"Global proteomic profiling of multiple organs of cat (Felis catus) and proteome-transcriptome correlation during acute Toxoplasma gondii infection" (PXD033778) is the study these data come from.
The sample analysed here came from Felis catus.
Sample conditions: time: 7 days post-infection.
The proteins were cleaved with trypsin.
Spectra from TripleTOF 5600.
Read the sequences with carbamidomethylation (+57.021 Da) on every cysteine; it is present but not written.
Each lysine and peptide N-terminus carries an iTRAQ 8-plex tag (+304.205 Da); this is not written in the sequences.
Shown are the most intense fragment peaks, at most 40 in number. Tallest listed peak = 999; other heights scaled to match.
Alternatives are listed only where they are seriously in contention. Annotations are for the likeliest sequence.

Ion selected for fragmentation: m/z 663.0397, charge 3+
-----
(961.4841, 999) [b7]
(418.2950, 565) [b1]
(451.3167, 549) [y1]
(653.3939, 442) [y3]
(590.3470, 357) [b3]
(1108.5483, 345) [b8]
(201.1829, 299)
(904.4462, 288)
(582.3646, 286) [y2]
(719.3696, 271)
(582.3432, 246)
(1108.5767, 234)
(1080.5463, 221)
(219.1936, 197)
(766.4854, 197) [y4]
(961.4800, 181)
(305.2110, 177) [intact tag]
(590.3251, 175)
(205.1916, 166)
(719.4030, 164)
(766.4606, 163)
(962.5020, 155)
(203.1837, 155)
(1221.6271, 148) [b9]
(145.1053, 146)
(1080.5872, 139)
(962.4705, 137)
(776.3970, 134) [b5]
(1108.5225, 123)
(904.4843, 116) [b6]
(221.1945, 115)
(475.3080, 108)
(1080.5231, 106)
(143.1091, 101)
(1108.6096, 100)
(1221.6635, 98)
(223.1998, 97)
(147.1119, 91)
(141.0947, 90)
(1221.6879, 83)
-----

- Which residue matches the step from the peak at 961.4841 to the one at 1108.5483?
  Gap: 147.0642 | Match: phenylalanine (F) | Residue mass: 147.0684

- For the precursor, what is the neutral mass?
  Using (m/z − 1.00728) × 3, the mass is 1986.097 Da.

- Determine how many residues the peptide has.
  It contains 13 residues.

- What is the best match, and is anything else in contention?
  IGDEGQGFIIAMK
Confidence: 99%

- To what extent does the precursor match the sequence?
  theoretical_mz=663.0429; error=-4.9 ppm.

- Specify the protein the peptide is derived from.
  Acyl-CoA dehydrogenase family member 8 (ACAD8, A0ABI7XAX1), residues 259 to 271.